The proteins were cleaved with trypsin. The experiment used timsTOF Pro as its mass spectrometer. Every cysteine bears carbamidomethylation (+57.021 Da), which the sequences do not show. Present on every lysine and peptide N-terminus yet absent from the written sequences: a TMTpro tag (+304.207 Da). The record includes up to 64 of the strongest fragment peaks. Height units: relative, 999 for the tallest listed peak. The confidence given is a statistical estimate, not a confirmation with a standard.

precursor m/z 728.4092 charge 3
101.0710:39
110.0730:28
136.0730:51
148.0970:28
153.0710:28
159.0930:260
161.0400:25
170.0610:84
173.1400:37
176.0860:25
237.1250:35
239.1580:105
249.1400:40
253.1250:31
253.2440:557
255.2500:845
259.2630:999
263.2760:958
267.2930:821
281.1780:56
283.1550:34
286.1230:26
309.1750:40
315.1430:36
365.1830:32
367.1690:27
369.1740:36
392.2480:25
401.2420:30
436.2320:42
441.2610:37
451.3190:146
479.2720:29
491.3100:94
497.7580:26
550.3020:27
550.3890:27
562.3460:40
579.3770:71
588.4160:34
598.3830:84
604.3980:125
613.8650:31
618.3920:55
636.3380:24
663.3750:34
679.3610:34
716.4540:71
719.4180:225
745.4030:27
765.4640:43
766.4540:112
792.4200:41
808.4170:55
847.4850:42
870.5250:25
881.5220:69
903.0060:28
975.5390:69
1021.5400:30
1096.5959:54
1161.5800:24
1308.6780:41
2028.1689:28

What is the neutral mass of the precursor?
From (m/z − 1.00728) × 3 we get 2182.206 Da.

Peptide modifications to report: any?
Nope.

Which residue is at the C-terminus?
That is lysine (K).

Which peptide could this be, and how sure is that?
1. SVLDQQLGCLWQK | 0.99

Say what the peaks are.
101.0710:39 immonium Q
110.0730:28 unassigned
136.0730:51 unassigned
148.0970:28 unassigned
153.0710:28 unassigned
159.0930:260 immonium W
161.0400:25 unassigned
170.0610:84 unassigned
173.1400:37 unassigned
176.0860:25 unassigned
237.1250:35 unassigned
239.1580:105 unassigned
249.1400:40 unassigned
253.1250:31 unassigned
253.2440:557 unassigned
255.2500:845 unassigned
259.2630:999 unassigned
263.2760:958 unassigned
267.2930:821 unassigned
281.1780:56 unassigned
283.1550:34 unassigned
286.1230:26 unassigned
309.1750:40 unassigned
315.1430:36 unassigned
365.1830:32 unassigned
367.1690:27 unassigned
369.1740:36 unassigned
392.2480:25 b1
401.2420:30 unassigned
436.2320:42 unassigned
441.2610:37 unassigned
451.3190:146 y1
479.2720:29 unassigned
491.3100:94 b2
497.7580:26 unassigned
550.3020:27 unassigned
550.3890:27 unassigned
562.3460:40 y2-NH3
579.3770:71 y2
588.4160:34 unassigned
598.3830:84 unassigned
604.3980:125 b3
613.8650:31 unassigned
618.3920:55 unassigned
636.3380:24 unassigned
663.3750:34 unassigned
679.3610:34 unassigned
716.4540:71 unassigned
719.4180:225 b4
745.4030:27 unassigned
765.4640:43 y3
766.4540:112 unassigned
792.4200:41 unassigned
808.4170:55 unassigned
847.4850:42 b5
870.5250:25 unassigned
881.5220:69 unassigned
903.0060:28 unassigned
975.5390:69 b6
1021.5400:30 y5-NH3
1096.5959:54 unassigned
1161.5800:24 unassigned
1308.6780:41 unassigned
2028.1689:28 unassigned

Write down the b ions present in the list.
b1, b2, b3, b4, b5 and b6.

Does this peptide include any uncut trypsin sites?
It has none.